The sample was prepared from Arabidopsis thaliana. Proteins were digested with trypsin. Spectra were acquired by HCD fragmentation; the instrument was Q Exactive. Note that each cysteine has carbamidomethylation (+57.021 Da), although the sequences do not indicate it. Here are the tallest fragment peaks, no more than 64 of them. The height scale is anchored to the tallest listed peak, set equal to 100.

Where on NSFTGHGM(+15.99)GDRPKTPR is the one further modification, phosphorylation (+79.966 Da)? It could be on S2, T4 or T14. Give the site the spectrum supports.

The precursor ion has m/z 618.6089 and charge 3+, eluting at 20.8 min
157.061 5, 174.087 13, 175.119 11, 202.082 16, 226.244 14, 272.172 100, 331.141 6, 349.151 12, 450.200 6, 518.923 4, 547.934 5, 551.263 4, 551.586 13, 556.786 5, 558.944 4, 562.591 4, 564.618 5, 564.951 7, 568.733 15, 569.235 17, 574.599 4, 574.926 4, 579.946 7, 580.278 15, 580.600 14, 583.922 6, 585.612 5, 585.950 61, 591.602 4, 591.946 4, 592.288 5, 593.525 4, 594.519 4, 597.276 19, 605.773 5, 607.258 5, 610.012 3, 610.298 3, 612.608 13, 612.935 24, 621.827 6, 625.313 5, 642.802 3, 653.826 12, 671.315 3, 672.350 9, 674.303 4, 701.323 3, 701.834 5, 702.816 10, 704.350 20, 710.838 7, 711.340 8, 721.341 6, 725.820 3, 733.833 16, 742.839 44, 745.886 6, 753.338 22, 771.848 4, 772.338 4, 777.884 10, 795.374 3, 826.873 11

There is a fit between b4 at 450.200, y10^2 at 605.773 and y12^2 at 702.816 and T14, and none between b4 at 450.200, y10^2 at 605.773 and y12^2 at 702.816 and T4. b2 at 202.082, b3 at 349.151 and y13^2 at 753.338 will fit T14 but will not fit S2. Localized to T14: NSFTGHGM(+15.99)GDRPKT(+79.97)PR.

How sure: 99%
Ions assigned: 175.12 -> y1; 272.17 -> y2; 605.77 -> y10^2; 674.30 -> y11^2; 702.82 -> y12^2; 753.34 -> y13^2; 826.87 -> y14^2; 551.59 -> y14^3; 202.08 -> b2; 349.15 -> b3; 450.20 -> b4; 701.32 -> b13^2; 556.79 -> y10-H3PO4^2; 625.31 -> y11-H3PO4^2; 653.83 -> y12-H3PO4^2; 704.35 -> y13-H3PO4^2; 721.34 -> y13-CH4SO^2; 777.88 -> y14-H3PO4^2; 331.14 -> b3-H2O; 742.84 -> b14-H3PO4^2; 174.09 -> a2; 585.95 -> precursor-H3PO4^3; 597.28 -> precursor-CH4SO^3; 612.61 -> precursor-H2O^3; 612.94 -> precursor-NH3^3